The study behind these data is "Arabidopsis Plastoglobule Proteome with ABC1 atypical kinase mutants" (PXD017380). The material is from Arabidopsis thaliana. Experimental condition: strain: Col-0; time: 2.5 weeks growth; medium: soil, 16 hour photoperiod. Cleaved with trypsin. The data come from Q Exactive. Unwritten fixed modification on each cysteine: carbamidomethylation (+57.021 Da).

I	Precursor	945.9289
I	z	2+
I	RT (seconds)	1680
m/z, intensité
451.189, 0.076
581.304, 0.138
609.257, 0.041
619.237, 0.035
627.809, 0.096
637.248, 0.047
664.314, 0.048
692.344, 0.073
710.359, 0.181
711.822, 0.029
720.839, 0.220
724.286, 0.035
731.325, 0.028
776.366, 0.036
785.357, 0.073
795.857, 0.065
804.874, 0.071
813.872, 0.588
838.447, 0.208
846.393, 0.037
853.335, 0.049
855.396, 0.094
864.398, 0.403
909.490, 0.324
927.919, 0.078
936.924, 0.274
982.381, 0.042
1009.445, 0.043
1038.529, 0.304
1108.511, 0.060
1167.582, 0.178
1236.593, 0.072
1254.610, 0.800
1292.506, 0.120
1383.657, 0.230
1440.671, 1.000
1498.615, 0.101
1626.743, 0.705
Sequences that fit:
#1 YTGEGESEEAKEGMFVK [99%]
PTMs: none
Molecular formula: C81H123N19O31S
Theoretical neutral mass: 1889.8353 Da
Mass error: +4.2 ppm
Explained intensity: 95%
Bonds covered: 13 of 16
Observed mass: 1889.843 Da
Interpreted peaks:
ion	m/z
y13	1440.67
y11	1254.61
y15	1626.74
y15^2	813.87
y16^2	864.40
y8	909.49
y9	1038.53
precursor-18^2	936.92
y12	1383.66
y13^2	720.84
y7	838.45
y6	710.36
y10	1167.58
y5	581.30
b12-18	1292.51
b14	1498.62
y11^2	627.81
y16-18^2	855.40
b4	451.19
y14^2	785.36
y6-18	692.34
y11-18	1236.59
y15-18^2	804.87
b8	853.34
b6	637.25
b9	982.38
a6	609.26
y14-18^2	776.37
b6-18	619.24
b7	724.29
y13-18^2	711.82